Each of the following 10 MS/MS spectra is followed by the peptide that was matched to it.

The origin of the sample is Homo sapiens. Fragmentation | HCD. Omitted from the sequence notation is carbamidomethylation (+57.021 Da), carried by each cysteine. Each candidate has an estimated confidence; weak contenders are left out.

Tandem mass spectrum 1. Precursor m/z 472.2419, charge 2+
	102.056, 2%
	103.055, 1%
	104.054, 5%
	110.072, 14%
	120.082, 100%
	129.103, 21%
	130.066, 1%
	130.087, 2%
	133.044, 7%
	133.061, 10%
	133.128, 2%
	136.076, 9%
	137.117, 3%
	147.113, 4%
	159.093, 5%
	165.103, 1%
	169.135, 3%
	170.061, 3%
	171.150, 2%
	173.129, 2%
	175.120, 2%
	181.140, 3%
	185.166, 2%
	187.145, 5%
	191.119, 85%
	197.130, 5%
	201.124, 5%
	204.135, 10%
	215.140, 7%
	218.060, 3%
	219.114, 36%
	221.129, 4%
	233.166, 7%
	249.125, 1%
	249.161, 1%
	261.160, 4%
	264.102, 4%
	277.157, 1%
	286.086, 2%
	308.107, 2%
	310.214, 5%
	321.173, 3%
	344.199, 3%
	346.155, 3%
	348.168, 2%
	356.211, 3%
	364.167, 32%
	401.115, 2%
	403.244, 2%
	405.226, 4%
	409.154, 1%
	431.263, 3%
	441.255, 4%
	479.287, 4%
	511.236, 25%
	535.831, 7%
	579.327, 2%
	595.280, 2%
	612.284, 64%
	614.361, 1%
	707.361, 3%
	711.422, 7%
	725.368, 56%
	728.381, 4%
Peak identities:
| m/z | ion |
|---|---|
| 120.082 | immonium F |
| 129.103 | y1-H2O |
| 130.087 | y1-NH3 |
| 133.044 | immonium C(cam) |
| 147.113 | y1 |
| 187.145 | internal IT-CO |
| 191.119 | a2 |
| 197.130 | internal IT-H2O |
| 204.135 | y2 |
| 215.140 | internal IT |
| 218.060 | internal CG |
| 219.114 | b2 |
| 221.129 | internal TF-CO |
| 233.166 | internal FI-CO |
| 249.125 | internal TF |
| 261.160 | internal FI |
| 308.107 | internal FC |
| 346.155 | y3-H2O |
| 364.167 | y3 |
| 409.154 | internal TFC |
| 511.236 | y4 |
| 612.284 | y5 |
| 707.361 | y6-H2O |
| 725.368 | y6 |
Ranking:
1. AFITFCGK	0.99
Calculated mass: 942.4633 Da
Mass error: +6.3 ppm
Explained intensity: 76%

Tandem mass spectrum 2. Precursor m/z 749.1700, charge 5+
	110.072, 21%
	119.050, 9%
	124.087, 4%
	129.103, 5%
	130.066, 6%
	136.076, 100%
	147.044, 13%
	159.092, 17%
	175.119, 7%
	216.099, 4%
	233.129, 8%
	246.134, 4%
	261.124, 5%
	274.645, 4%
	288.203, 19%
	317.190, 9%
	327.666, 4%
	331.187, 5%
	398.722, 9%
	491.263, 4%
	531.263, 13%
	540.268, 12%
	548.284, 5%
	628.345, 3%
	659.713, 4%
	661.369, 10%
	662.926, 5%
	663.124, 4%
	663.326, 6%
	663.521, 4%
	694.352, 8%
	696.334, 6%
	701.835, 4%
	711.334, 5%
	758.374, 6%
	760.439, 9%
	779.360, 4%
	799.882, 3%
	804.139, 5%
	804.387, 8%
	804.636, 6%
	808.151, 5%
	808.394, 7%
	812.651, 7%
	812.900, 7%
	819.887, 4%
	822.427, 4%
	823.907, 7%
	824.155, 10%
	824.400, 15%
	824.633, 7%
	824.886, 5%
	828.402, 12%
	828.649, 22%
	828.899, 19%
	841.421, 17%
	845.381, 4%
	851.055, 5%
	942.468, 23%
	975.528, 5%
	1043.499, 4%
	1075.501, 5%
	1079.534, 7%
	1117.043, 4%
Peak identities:
| m/z | ion |
|---|---|
| 110.072 | immonium H |
| 129.103 | a1 |
| 136.076 | immonium Y |
| 159.092 | immonium W |
| 175.119 | y1 |
| 216.099 | internal TN |
| 233.129 | internal YP-CO |
| 261.124 | internal YP |
| 288.203 | y2 |
| 491.263 | b8^2+ |
| 531.263 | y8-H2O^2+ |
| 540.268 | y8^2+ |
| 694.352 | y5 |
| 701.835 | y10^2+ |
| 758.374 | y11^2+ |
| 822.427 | y12^2+ |
| 824.400 | y6-NH3 |
| 841.421 | y6 |
| 942.468 | y7 |
| 1079.534 | y8 |
Ranking:
1. (+43.01)-LKYPIEHGIITNWDDMEKIWHHTFYNELR	0.90
Calculated mass: 3740.8198 Da
Mass error: -1.7 ppm
Explained intensity: 51%

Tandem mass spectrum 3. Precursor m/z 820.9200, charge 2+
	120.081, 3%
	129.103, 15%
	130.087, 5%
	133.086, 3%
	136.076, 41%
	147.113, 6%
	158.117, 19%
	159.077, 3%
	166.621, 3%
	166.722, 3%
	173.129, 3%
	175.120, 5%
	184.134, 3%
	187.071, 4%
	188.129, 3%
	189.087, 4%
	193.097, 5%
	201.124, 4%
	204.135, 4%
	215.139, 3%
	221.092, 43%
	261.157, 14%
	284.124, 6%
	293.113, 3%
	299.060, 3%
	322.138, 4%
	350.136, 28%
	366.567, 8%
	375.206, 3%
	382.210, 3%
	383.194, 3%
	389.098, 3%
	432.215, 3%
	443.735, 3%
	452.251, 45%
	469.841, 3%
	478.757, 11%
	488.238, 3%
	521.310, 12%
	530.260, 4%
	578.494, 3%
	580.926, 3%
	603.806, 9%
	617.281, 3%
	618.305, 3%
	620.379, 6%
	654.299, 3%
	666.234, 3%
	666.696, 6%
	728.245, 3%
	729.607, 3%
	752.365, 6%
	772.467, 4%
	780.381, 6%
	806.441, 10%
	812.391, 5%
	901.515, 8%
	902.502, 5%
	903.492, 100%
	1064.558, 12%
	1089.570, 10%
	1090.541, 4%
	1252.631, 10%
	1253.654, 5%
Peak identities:
| m/z | ion |
|---|---|
| 120.081 | immonium F |
| 129.103 | y1-H2O |
| 130.087 | y1-NH3 |
| 136.076 | immonium Y |
| 147.113 | y1 |
| 159.077 | internal GE-CO |
| 187.071 | internal GE |
| 193.097 | internal YG-CO |
| 221.092 | internal YG |
| 261.157 | y2 |
| 284.124 | internal GEP |
| 350.136 | internal YGE |
| 375.206 | internal FIN |
| 383.194 | internal PGEV |
| 443.735 | y8-NH3^2+ |
| 452.251 | y8^2+ |
| 521.310 | y4 |
| 530.260 | internal PGEVF |
| 618.305 | y11-NH3^2+ |
| 620.379 | y5 |
| 806.441 | y7 |
| 903.492 | y8 |
| 1089.570 | y10 |
| 1252.631 | y11 |
Ranking:
1. (+42.01)-FAKYGEPGEVFINK	0.99
Calculated mass: 1639.8246 Da
Mass error: +0.5 ppm
Explained intensity: 66%

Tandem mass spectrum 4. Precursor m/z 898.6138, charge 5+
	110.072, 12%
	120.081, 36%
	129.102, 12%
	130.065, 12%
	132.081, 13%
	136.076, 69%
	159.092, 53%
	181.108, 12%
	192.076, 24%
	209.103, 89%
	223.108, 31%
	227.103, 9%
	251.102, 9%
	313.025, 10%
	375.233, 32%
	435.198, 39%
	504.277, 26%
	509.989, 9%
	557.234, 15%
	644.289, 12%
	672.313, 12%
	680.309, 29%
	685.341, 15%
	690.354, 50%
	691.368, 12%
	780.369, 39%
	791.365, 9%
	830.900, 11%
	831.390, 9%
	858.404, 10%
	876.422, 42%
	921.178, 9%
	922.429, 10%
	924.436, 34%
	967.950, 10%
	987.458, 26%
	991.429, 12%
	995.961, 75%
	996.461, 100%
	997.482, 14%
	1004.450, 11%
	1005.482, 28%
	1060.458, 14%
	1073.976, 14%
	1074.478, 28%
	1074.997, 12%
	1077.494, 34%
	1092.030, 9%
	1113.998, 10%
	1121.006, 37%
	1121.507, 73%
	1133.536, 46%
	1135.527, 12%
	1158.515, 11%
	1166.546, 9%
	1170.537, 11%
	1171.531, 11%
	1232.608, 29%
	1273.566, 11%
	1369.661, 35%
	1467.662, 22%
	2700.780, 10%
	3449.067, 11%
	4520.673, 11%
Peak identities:
| m/z | ion |
|---|---|
| 110.072 | immonium H |
| 120.081 | immonium F |
| 136.076 | immonium Y |
| 159.092 | immonium W |
| 223.108 | internal SY-CO |
| 251.102 | internal SY |
| 375.233 | y3 |
| 504.277 | y4 |
| 685.341 | y10^2+ |
| 690.354 | y5 |
| 830.900 | y12^2+ |
| 876.422 | y6 |
| 987.458 | y7-H2O |
| 995.961 | y15^2+ |
| 996.461 | y15^2+ 13C |
| 1005.482 | y7 |
| 1077.494 | y16^2+ |
| 1121.006 | y17^2+ |
| 1121.507 | y17^2+ 13C |
| 1133.536 | y8 |
| 1170.537 | y18^2+ |
| 1232.608 | y9 |
| 1369.661 | y10 |
Ranking:
1. (+42.01)-YPHPGTWESFLEKFMAGEVSYGSWYQHVQEWWELSR	0.90
Calculated mass: 4488.0375 Da
Mass error: -1.1 ppm
Explained intensity: 57%

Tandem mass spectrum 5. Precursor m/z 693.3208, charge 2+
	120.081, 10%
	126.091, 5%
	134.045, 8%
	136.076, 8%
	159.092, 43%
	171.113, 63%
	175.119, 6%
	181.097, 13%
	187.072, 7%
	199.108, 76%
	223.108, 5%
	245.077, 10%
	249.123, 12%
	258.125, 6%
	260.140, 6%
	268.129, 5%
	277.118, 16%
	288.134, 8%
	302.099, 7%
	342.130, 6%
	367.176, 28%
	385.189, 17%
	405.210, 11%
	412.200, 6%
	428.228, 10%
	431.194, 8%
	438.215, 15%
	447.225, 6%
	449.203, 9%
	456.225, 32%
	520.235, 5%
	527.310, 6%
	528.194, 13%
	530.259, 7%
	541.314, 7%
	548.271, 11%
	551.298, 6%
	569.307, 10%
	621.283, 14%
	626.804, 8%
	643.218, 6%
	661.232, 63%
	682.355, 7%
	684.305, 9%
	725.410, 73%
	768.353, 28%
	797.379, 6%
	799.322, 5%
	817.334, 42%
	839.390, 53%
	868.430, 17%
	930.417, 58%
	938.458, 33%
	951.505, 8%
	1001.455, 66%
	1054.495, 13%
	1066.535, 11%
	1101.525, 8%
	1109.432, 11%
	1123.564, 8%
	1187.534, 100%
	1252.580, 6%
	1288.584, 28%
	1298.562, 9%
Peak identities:
| m/z | ion |
|---|---|
| 134.045 | y1 |
| 159.092 | immonium W |
| 171.113 | a2 |
| 181.097 | b2-H2O |
| 187.072 | internal GE |
| 199.108 | b2 |
| 245.077 | y2-H2O |
| 258.125 | internal WA |
| 260.140 | internal TW-CO |
| 288.134 | internal TW |
| 302.099 | y3-H2O |
| 342.130 | internal PED |
| 367.176 | b3-H2O |
| 385.189 | b3 |
| 428.228 | a4 |
| 438.215 | b4-H2O |
| 456.225 | b4 |
| 527.310 | internal WALR |
| 528.194 | internal PEDGE |
| 541.314 | a5 |
| 551.298 | b5-H2O |
| 569.307 | b5 |
| 626.804 | b11^2+ |
| 643.218 | y6-H2O |
| 661.232 | y6 |
| 725.410 | b6 |
| 799.322 | y7-H2O |
| 817.334 | y7 |
| 930.417 | y8 |
| 951.505 | b8 |
| 1001.455 | y9 |
| 1066.535 | b9 |
| 1123.564 | b10 |
| 1187.534 | y10 |
| 1288.584 | y11 |
Ranking:
1. PTWALRPEDGED	0.99
Calculated mass: 1384.6259 Da
Mass error: +0.8 ppm
Explained intensity: 72%

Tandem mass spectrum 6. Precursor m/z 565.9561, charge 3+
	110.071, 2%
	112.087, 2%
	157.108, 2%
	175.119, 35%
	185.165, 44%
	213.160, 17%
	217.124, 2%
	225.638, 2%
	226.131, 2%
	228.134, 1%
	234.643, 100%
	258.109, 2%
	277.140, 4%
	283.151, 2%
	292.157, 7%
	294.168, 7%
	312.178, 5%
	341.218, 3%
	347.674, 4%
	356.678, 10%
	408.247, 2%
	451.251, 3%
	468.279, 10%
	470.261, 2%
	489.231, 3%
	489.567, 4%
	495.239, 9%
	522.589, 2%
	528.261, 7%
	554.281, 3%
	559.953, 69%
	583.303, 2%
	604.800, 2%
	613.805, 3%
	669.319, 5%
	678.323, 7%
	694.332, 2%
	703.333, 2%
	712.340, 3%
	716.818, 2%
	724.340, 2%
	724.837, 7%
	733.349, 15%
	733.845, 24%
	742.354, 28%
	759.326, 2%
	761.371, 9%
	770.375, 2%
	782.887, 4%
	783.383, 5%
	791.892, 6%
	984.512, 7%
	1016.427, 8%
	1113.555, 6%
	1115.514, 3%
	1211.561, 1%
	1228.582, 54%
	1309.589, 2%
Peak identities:
| m/z | ion |
|---|---|
| 110.071 | immonium H |
| 112.087 | immonium R-NH3 |
| 157.108 | y1-H2O |
| 175.119 | y1 |
| 185.165 | a2 |
| 213.160 | b2 |
| 226.131 | y3-NH3^2+ |
| 228.134 | internal VQ |
| 234.643 | y3^2+ |
| 258.109 | internal QE |
| 283.151 | y4-H2O^2+ |
| 292.157 | y4^2+ |
| 294.168 | internal HR |
| 341.218 | b3 |
| 347.674 | y5-H2O^2+ |
| 356.678 | y5^2+ |
| 451.251 | y3-NH3 |
| 468.279 | y3 |
| 470.261 | b4 |
| 495.239 | y11^3+ |
| 528.261 | y12^3+ |
| 554.281 | b5-NH3 |
| 559.953 | prec-H2O^3+ |
| 583.303 | y4 |
| 604.800 | y9-H2O^2+ |
| 613.805 | y9^2+ |
| 669.319 | y10-H2O^2+ |
| 678.323 | y10^2+ |
| 694.332 | y5-H2O |
| 733.349 | y11-H2O^2+ |
| 733.845 | y11-NH3^2+ |
| 742.354 | y11^2+ |
| 761.371 | b12^2+ |
| 782.887 | y12-H2O^2+ |
| 783.383 | y12-NH3^2+ |
| 791.892 | y12^2+ |
| 984.512 | b8 |
| 1113.555 | b9 |
| 1211.561 | b10-NH3 |
| 1228.582 | b10 |
Ranking:
1. IVQETQREEDHRR	0.99
Calculated mass: 1694.8448 Da
Mass error: +1.0 ppm
Explained intensity: 90%

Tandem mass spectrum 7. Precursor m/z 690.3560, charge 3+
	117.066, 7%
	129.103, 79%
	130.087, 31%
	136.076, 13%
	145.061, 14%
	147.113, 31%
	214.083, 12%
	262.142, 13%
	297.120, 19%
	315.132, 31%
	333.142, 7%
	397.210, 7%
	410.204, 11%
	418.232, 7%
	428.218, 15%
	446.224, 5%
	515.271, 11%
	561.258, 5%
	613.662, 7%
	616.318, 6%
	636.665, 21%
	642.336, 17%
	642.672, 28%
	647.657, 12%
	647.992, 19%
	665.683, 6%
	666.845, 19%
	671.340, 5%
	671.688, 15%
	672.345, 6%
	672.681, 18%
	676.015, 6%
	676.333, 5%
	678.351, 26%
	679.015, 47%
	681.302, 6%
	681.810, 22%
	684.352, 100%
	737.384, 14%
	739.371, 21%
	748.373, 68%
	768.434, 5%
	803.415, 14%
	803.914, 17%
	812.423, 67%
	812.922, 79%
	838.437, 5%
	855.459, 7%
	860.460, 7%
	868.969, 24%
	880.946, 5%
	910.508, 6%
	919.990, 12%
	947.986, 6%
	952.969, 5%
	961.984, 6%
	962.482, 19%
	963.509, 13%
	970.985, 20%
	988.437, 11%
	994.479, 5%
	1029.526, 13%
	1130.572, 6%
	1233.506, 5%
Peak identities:
| m/z | ion |
|---|---|
| 117.066 | a2 |
| 129.103 | y1-H2O |
| 130.087 | y1-NH3 |
| 136.076 | immonium Y |
| 145.061 | b2 |
| 147.113 | y1 |
| 214.083 | b3-H2O |
| 315.132 | b4-H2O |
| 333.142 | b4 |
| 397.210 | y3 |
| 418.232 | a5 |
| 428.218 | b5-H2O |
| 446.224 | b5 |
| 515.271 | y9^2+ |
| 616.318 | y11^2+ |
| 642.336 | y17^3+ |
| 642.672 | y17^3+ 13C |
| 666.845 | y12^2+ |
| 684.352 | prec-H2O^3+ |
| 737.384 | b7 |
| 739.371 | y13-H2O^2+ |
| 748.373 | y13^2+ |
| 768.434 | y6 |
| 803.415 | y14-H2O^2+ |
| 803.914 | y14-NH3^2+ |
| 812.423 | y14^2+ |
| 812.922 | y14^2+ 13C |
| 838.437 | b8 |
| 855.459 | y7 |
| 860.460 | y15-NH3^2+ |
| 868.969 | y15^2+ |
| 952.969 | b18-H2O^2+ |
| 961.984 | b18^2+ |
| 1029.526 | y9 |
| 1130.572 | y10 |
Ranking:
1. GSSTIKYTTTSSSSRKSYK	0.99
Calculated mass: 2068.0437 Da
Mass error: +1.2 ppm
Explained intensity: 68%

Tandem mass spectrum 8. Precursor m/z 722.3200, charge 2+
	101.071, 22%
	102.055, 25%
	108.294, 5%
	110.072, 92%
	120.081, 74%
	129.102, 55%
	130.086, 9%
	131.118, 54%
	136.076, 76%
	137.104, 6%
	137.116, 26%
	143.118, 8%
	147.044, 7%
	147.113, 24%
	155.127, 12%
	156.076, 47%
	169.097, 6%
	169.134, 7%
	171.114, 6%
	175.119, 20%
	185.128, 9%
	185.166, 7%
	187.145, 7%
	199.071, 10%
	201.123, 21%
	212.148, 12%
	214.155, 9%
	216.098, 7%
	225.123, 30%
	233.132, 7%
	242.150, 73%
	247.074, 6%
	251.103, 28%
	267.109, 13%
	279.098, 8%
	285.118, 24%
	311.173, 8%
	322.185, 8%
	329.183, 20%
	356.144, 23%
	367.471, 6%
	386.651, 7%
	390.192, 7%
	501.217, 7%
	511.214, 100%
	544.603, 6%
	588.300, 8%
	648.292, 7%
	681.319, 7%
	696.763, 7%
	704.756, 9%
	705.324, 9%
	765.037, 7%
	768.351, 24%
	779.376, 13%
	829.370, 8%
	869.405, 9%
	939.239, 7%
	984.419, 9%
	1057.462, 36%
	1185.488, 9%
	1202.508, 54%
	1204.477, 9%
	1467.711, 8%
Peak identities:
| m/z | ion |
|---|---|
| 101.071 | immonium Q |
| 102.055 | immonium E |
| 110.072 | immonium H |
| 143.118 | internal GL-CO |
| 156.076 | y1 |
| 171.114 | internal GL |
| 214.155 | a2 |
| 216.098 | internal QS |
| 225.123 | b2-NH3 |
| 242.150 | b2 |
| 247.074 | internal MD |
| 267.109 | y2-H2O |
| 285.118 | y2 |
| 311.173 | b3-H2O |
| 329.183 | b3 |
| 356.144 | internal PEE |
| 511.214 | y4 |
| 681.319 | y6 |
| 768.351 | y7 |
| 869.405 | y8 |
| 984.419 | y9 |
| 1202.508 | y11 |
Ranking:
1. LQSMDTSGLPEEH	0.90
Calculated mass: 1442.6348 Da
Mass error: -6.4 ppm
Explained intensity: 48%

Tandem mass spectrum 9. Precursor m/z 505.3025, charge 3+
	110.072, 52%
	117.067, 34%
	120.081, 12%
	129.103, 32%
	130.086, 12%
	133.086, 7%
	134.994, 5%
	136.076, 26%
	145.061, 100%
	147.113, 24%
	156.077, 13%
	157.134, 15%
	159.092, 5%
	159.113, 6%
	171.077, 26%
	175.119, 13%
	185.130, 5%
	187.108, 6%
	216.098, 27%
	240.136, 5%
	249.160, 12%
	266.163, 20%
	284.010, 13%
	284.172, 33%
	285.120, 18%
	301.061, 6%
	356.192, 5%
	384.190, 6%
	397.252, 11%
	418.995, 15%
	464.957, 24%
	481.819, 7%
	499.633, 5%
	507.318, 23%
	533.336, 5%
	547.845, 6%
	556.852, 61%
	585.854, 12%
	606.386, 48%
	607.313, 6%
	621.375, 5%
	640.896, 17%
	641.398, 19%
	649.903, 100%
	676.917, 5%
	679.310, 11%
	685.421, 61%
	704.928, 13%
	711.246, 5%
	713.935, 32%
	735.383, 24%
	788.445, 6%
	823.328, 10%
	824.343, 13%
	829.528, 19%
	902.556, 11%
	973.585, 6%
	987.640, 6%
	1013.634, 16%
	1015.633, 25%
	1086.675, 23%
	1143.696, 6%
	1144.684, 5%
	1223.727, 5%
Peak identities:
| m/z | ion |
|---|---|
| 110.072 | immonium H |
| 117.067 | a2 |
| 136.076 | immonium Y |
| 145.061 | b2 |
| 156.077 | y1 |
| 157.134 | internal AI-CO |
| 159.113 | internal SV-CO |
| 185.130 | internal AI |
| 187.108 | internal SV |
| 216.098 | b3 |
| 285.120 | b4-H2O |
| 384.190 | b5-H2O |
| 507.318 | y8^2+ |
| 556.852 | y9^2+ |
| 606.386 | y10^2+ |
| 640.896 | y11-H2O^2+ |
| 641.398 | y11-H2O^2+ 13C |
| 649.903 | y11^2+ |
| 685.421 | y12^2+ |
| 704.928 | y13-H2O^2+ |
| 713.935 | y13^2+ |
| 1013.634 | y8 |
Ranking:
1. SGASVVAIRKYIIH	0.99
Calculated mass: 1512.8776 Da
Mass error: +5.3 ppm
Explained intensity: 58%

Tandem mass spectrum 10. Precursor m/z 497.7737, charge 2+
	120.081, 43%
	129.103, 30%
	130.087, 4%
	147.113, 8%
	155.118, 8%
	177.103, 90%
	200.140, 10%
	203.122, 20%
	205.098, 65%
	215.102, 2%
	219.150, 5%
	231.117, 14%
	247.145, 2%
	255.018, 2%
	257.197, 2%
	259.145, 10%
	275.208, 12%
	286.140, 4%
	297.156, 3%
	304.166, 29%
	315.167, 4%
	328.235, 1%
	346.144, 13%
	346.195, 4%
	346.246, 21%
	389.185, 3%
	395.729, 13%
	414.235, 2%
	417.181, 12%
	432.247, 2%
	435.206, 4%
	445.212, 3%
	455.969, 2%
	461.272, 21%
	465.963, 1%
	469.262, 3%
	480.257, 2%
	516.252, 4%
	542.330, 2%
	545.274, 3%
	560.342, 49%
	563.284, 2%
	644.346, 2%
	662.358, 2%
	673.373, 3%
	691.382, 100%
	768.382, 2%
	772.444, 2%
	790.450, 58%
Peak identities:
| m/z | ion |
|---|---|
| 120.081 | immonium F |
| 129.103 | y1-H2O |
| 130.087 | y1-NH3 |
| 147.113 | y1 |
| 177.103 | a2 |
| 200.140 | internal AK |
| 203.122 | internal VM-CO |
| 205.098 | b2 |
| 215.102 | internal VD |
| 219.150 | internal FV-CO |
| 231.117 | internal VM |
| 247.145 | internal FV |
| 257.197 | y2-H2O |
| 275.208 | y2 |
| 286.140 | internal VDA |
| 304.166 | b3 |
| 315.167 | internal DAK |
| 328.235 | y3-H2O |
| 346.144 | internal MVD |
| 346.195 | y6^2+ |
| 346.246 | y3 |
| 395.729 | y7^2+ |
| 414.235 | internal VDAK |
| 417.181 | internal MVDA |
| 435.206 | b4 |
| 445.212 | internal VMVD |
| 461.272 | y4 |
| 469.262 | y8^2+ |
| 542.330 | y5-H2O |
| 560.342 | y5 |
| 673.373 | y6-H2O |
| 691.382 | y6 |
| 772.444 | y7-H2O |
| 790.450 | y7 |
Ranking:
1. GFVMVDAKK	0.99
Calculated mass: 993.5317 Da
Mass error: +1.1 ppm
Explained intensity: 93%